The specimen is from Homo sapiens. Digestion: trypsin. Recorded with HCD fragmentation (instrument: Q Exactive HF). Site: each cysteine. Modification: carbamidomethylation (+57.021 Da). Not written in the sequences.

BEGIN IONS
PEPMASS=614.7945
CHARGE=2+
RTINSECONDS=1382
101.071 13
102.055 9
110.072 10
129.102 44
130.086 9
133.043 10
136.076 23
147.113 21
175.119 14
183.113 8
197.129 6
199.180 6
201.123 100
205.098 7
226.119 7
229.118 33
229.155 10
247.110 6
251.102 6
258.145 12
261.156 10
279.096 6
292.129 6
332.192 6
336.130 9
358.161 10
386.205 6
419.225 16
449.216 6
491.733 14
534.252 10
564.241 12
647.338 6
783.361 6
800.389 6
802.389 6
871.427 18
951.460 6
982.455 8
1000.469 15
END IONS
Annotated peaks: 147.113 (y1), 261.156 (y2), 332.192 (y3), 419.225 (y4), 534.252 (y5), 647.338 (y6), 800.389 (y7), 871.427 (y8), 1000.469 (y9), 229.118 (b2), 358.161 (b3), 129.102 (y1-H2O), 130.086 (y1-NH3), 783.361 (y7-NH3), 982.455 (y9-H2O), 491.733 (y9-H2O 2+), 564.241 (b5-H2O), 201.123 (a2), 102.055 (Imm-E), 110.072 (Imm-H)
Plausible peptides:
1. DLEAH[Oxidation]IDSANK (probable, 90%)
Mods: oxidation on H5; Calculated mass: 1227.5731 Da; Mass error: +1.1 ppm; Explained intensity: 68%; Bond coverage: 9 of 10; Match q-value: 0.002; Precursor neutral mass: 1227.574 Da